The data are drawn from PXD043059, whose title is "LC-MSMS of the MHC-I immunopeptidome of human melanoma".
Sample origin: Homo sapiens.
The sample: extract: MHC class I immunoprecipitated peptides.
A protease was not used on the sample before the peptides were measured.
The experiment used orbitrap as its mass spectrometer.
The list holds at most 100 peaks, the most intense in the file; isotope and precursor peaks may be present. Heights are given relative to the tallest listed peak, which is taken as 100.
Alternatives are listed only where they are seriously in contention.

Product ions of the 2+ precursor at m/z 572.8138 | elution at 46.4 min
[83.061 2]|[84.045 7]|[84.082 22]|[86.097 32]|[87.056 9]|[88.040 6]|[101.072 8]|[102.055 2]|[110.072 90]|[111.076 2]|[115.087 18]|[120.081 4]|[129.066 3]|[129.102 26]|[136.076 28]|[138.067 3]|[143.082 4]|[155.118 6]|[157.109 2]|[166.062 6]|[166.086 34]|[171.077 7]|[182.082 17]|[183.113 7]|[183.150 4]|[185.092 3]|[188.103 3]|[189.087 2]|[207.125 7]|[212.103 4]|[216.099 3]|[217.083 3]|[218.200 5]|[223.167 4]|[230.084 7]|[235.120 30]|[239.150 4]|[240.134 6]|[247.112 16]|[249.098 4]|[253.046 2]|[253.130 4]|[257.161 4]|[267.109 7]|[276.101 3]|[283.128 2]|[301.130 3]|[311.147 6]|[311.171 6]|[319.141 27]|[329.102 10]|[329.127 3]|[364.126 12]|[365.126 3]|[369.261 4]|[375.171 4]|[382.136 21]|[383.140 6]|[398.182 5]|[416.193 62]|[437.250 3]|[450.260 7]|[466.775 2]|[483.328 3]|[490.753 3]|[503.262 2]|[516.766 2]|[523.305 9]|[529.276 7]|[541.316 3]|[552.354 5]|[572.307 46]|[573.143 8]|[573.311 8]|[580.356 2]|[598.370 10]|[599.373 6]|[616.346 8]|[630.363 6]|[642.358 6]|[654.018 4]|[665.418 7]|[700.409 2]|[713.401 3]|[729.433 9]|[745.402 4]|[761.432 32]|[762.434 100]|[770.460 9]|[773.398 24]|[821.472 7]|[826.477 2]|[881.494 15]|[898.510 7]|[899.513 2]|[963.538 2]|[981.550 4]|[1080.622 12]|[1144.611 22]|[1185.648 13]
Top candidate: VM(+15.99)QKIIPHY 99%
Mods: oxidation on M2; Molecular formula: C53H85N13O13S; Theoretical neutral mass: 1143.6111 Da; Share of listed intensity explained: 41%; Backbone bonds with an ion: 7 of 8; Protein's organism: Homo sapiens; Order taken from the database: V1-M2
Peak labels: immonium Q-NH3 at 84.045 | immonium K-NH3 at 84.082 | immonium L/I at 86.097 | immonium Q at 101.072 | immonium H at 110.072 | immonium H M+1 at 111.076 | immonium Y at 136.076 | y1 at 182.082 | b2-CH4SO at 183.113 | b2 at 247.112 | y2-H2O at 301.130 | b3-CH4SO at 311.171 | y2 at 319.141 | b3 at 375.171 | y3-H2O at 398.182 | y3 at 416.193 | internal-QKII at 483.328 | b4 at 503.262 | y4 at 529.276 | b5-CH4SO at 552.354 | b5 at 616.346 | y5 at 642.358 | b6 at 729.433 | y6 at 770.460 | b7 at 826.477 | y7-NH3 at 881.494 | y7 at 898.510 | y7 M+1 at 899.513 | b8 at 963.538 | y8-CH4SO at 981.550 | prec at 1144.611